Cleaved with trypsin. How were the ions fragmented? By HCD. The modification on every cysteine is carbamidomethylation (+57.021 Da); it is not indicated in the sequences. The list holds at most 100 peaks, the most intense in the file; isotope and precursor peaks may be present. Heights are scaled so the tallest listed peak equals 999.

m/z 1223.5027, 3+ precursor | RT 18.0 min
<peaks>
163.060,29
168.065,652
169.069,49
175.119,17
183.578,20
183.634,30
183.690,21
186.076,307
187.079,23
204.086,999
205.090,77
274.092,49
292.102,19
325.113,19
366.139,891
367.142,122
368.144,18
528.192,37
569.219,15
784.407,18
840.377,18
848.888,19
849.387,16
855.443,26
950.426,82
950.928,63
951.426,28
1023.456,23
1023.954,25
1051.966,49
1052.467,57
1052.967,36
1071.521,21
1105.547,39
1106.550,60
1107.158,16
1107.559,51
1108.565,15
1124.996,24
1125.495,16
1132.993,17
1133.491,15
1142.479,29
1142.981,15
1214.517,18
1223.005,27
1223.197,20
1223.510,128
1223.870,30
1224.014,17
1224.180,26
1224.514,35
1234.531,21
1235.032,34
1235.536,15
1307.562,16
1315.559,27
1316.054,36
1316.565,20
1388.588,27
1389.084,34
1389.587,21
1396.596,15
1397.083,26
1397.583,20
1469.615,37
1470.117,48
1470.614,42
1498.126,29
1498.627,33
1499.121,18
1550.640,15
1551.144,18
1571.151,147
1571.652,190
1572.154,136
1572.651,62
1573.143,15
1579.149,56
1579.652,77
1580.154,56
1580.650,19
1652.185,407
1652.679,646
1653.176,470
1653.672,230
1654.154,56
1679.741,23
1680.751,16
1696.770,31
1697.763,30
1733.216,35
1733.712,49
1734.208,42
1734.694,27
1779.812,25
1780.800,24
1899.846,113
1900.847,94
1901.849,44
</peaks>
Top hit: GYYNQSEGGSHTIQR, glycosylated (about 1972 Da of glycan, composition uncertain) (prob. 90%)
Precursor neutral mass: 3667.486 Da
Ion assignments: [(168.065, "HexNAc-2H2O"), (169.069, "HexNAc-2H2O 13C"), (175.119, "y1"), (186.076, "HexNAc-H2O"), (187.079, "HexNAc-H2O 13C"), (204.086, "HexNAc"), (205.090, "HexNAc 13C"), (366.139, "HexHexNAc"), (367.142, "HexHexNAc 13C"), (368.144, "HexHexNAc 13C2"), (528.192, "Hex2HexNAc"), (848.888, "Y0 2+"), (849.387, "Y0 2+ 13C"), (855.443, "y8"), (950.426, "Y1 2+"), (950.928, "Y1 2+ 13C"), (951.426, "Y1 2+ 13C2"), (1023.456, "Y1+Fuc 2+"), (1023.954, "Y1+Fuc 2+ 13C"), (1051.966, "Y2 2+"), (1052.467, "Y2 2+ 13C"), (1052.967, "Y2 2+ 13C2"), (1071.521, "y10"), (1124.996, "Y2+Fuc 2+"), (1125.495, "Y2+Fuc 2+ 13C"), (1132.993, "Y3 2+"), (1133.491, "Y3 2+ 13C"), (1696.770, "Y0"), (1697.763, "Y0 13C"), (1899.846, "Y1"), (1900.847, "Y1 13C"), (1901.849, "Y1 13C2")]